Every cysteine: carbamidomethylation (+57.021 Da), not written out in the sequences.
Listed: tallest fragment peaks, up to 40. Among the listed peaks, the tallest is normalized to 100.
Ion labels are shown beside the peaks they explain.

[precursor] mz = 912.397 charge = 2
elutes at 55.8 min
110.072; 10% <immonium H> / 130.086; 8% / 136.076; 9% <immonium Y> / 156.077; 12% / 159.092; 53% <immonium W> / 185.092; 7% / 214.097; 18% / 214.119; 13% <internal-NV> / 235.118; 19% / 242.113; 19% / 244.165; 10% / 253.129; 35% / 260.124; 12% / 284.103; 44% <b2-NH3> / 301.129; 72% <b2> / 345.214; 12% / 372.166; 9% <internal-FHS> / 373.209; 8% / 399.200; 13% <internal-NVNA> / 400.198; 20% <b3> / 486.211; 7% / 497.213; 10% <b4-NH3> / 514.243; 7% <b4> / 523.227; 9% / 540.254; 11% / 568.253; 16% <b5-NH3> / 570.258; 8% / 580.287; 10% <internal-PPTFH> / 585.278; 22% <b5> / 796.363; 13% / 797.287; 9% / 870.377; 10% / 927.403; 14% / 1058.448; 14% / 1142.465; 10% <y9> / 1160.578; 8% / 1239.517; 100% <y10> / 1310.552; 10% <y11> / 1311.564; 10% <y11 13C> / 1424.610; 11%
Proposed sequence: WNVNAPPTFHSEMMY
Probability correct: 90%
Modified residues: none; Formula: C83H114N20O23S2; Theoretical neutral mass: 1822.7807 Da; Explained intensity: 61%; Bonds covered: 5 of 14; Measured neutral mass: 1822.779 Da; Order not shown by the fragments: W1-N2, P7-Y15

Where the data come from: The biological material was derived from Homo sapiens. Fragmentation | HCD.